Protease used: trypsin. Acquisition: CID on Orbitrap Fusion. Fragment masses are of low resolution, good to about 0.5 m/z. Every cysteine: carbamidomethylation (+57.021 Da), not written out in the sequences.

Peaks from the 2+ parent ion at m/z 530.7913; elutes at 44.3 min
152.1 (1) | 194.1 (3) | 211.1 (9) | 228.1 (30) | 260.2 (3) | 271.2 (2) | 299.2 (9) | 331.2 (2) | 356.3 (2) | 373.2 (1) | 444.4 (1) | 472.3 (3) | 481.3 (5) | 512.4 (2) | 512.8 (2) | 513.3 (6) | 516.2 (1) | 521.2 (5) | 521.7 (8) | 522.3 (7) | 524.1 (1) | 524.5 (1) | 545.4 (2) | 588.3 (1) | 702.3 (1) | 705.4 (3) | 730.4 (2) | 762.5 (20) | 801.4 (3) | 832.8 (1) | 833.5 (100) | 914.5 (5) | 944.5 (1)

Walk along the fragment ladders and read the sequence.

The neutral mass of the precursor (m/z 530.7913, 2+) is 1059.568 Da.

y fragments, read from the C-terminus, starting with one water and one proton (19.018):
y2 260.2: +241.2 = tentatively K/Q + L/I, order unknown
y3 331.2: +71.0 = A
y4 444.4: +113.2 = L/I
y6 705.4: +261.0 = tentatively C(+57.02) + T, or F + N, or M(+15.99) + N, order unknown
y7 762.5: +57.1 = G
y8 833.5: +71.0 = A
How far from the last y ion to MH+? 227.1 = tentatively A + R, or K/Q + V, or L/I + N, order unknown

b series | from N-terminus | start H+ (1.007):
b2 228.1: +227.1 = tentatively A + R, or K/Q + V, or L/I + N, order unknown
b3 299.2: +71.1 = A
b4 356.3: +57.1 = G
b5 516.2: +159.9 = C(+57.02)
b7 730.4: +214.2 = tentatively D + V, or L/I + T, order unknown
b8 801.4: +71.0 = A
b9 914.5: +113.1 = L/I
Delta (MH+ - H2O - last b): 128.1 = K/Q

b 516.2 plus y 444.4 differs from the neutral mass plus two protons by 101.0 = T

Result: (227.1 Da)AGCTLAL(K/Q), incomplete where a mass is shown. Leu and Ile weigh the same, so both are written L.

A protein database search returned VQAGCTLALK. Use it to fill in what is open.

Gap 227.1 -> VQ (227.127)
Peptide mass: 1059.575 Da (calculated).

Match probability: 99%
Fragment assignments: b2-NH3 211.1, b2 228.1, y2 260.2, a3 271.2, b3 299.2, y3 331.2, b4 356.3, y4 444.4, y9-H2O^2+ 472.3, y9^2+ 481.3, b5 516.2, precursor-H2O^2+ 521.7, y6 705.4, b7 730.4, y7 762.5, b8 801.4, y8 833.5, b9 914.5